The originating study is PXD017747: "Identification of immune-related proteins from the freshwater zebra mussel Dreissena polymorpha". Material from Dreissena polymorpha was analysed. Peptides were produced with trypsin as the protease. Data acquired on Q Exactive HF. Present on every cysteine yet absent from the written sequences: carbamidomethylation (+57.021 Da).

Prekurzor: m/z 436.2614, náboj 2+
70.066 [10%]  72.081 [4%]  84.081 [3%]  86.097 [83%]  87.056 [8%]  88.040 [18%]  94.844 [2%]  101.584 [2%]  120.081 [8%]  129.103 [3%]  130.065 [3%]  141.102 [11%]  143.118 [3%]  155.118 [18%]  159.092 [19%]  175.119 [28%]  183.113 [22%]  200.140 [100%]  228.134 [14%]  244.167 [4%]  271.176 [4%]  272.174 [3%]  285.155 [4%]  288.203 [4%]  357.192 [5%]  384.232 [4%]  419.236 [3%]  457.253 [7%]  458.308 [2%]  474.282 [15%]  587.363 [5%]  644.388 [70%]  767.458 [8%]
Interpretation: NIGIWLR
Confidence: 0.95
Error: +0.8 ppm
Explained intensity: 74%
From protein: 60S ribosomal protein L18a (DPMN_117837, A0A9D4GGG1)
Order taken from the database: N1-I2
Ion assignments: 86.097 (immonium L/I), 87.056 (a1), 159.092 (immonium W), 175.119 (y1), 200.140 (a2), 228.134 (b2), 271.176 (y2-NH3), 285.155 (b3), 288.203 (y2), 357.192 (GIW internal), 457.253 (y3-NH3), 474.282 (y3), 587.363 (y4), 644.388 (y5)